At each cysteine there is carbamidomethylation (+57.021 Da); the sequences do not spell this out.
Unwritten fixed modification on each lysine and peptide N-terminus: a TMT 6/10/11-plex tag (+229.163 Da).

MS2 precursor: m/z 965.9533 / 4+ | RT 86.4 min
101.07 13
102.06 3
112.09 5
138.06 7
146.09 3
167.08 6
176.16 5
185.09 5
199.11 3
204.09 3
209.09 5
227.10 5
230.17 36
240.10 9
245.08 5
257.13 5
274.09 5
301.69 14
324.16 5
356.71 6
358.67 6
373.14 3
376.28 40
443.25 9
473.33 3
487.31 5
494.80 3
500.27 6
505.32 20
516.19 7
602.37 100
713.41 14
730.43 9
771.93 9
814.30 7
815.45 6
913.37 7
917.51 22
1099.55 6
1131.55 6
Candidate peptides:
1) SGS[Phospho]GM[Oxidation]SVISSSSVDQRLPEEPSSEDEQQPEK (prob. 45%)
2) S[Phospho]GSGM[Oxidation]SVISSSSVDQRLPEEPSSEDEQQPEK (prob. 10%)
The doubt is over which residue is modified.
Observed mass: 3859.784 Da
Identified fragments, assuming the first: y1 (376.28) | y2 (505.32) | y3 (602.37) | y3++ (301.69) | y4 (730.43) | y2-H2O (487.31) | y4-NH3 (713.41) | y4-H2O++ (356.71) | b3-H3PO4 (443.25) | b4-H3PO4 (500.27) | b6-H2O (814.30) | b7-H2O (913.37) | int(PS-H2O) (167.08) | int(PS) (185.09) | int(PE-CO) (199.11) | int(PE-H2O) (209.09) | int(PE) (227.10) | int(ED) (245.08) | int(QQ) (257.13) | int(DEQ) (373.14) | int(PSSED) (516.19) | immonium Q (101.07) | immonium E (102.06) | immonium R-NH3 (112.09) | intact tag (230.17)

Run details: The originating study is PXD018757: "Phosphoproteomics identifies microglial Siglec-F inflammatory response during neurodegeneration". Material from Mus musculus was analysed. Sample conditions: method: TMT labelled, phosphopeptide enrichment, LC-MS/MS. The peptides result from digestion with trypsin. The fragmentation method was HCD.